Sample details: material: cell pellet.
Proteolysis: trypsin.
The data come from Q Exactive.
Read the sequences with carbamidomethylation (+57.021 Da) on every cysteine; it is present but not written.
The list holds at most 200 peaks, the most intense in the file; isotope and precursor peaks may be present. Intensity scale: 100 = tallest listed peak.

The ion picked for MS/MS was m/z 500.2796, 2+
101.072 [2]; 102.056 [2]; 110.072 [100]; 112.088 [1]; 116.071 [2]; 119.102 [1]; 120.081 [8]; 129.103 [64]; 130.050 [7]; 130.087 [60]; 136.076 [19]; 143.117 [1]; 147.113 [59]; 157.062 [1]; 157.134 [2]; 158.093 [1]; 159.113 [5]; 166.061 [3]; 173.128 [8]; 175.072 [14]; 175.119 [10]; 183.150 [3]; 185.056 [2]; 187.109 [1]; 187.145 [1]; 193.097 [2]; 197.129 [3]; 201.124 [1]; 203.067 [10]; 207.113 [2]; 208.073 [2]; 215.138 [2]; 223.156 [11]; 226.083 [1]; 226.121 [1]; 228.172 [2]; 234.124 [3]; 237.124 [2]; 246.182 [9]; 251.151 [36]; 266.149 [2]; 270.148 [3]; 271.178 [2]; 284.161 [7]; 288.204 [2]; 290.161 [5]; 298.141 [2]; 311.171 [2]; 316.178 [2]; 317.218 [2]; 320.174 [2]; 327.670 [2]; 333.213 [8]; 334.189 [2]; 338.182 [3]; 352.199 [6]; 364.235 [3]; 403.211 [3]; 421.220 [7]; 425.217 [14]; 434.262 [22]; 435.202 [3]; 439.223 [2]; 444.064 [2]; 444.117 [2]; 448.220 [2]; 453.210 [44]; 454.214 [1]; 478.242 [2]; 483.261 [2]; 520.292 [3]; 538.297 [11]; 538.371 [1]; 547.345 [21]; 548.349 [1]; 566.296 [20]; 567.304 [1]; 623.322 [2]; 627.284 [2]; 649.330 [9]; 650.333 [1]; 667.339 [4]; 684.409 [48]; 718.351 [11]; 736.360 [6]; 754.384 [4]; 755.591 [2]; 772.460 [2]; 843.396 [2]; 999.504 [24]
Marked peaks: 110.07 [imm H]; 129.10 [y1-H2O]; 130.09 [y1-NH3]; 147.11 [y1]; 159.11 [internal-SV-CO]; 173.13 [internal-SL-CO]; 175.07 [a2]; 185.06 [b2-H2O]; 187.11 [internal-SV]; 187.15 [internal-LT-CO]; 197.13 [internal-LT-H2O]; 201.12 [internal-SL]; 203.07 [b2]; 215.14 [internal-LT]; 223.16 [internal-LH-CO]; 228.17 [y2-H2O]; 246.18 [y2]; 251.15 [internal-LH]; 298.14 [b3-H2O]; 320.17 [internal-SLH-H2O]; 333.21 [y3]; 334.19 [y6-NH3^2+]; 338.18 [internal-SLH]; 352.20 [internal-HLT]; 364.24 [internal-LHL]; 425.22 [a4]; 434.26 [y4]; 435.20 [b4-H2O]; 453.21 [b4]; 454.21 [b4 iso1]; 538.30 [a5]; 547.35 [y5]; 548.35 [y5 iso1]; 566.30 [b5]; 567.30 [b5 iso1]; 649.33 [b6-H2O]; 650.33 [b6-H2O iso1]; 667.34 [b6]; 684.41 [y6]; 736.36 [b7-H2O]
Likeliest peptide: DSLHLTSVK
Assignment confidence: 0.99
Modifications: none
Elemental formula: C43H74N12O15
Calculated mass: 998.5397 Da
Mass error: +5.0 ppm
Backbone bonds with an ion: 7 of 8
Observed mass: 998.545 Da
Order not shown by the fragments: D1-S2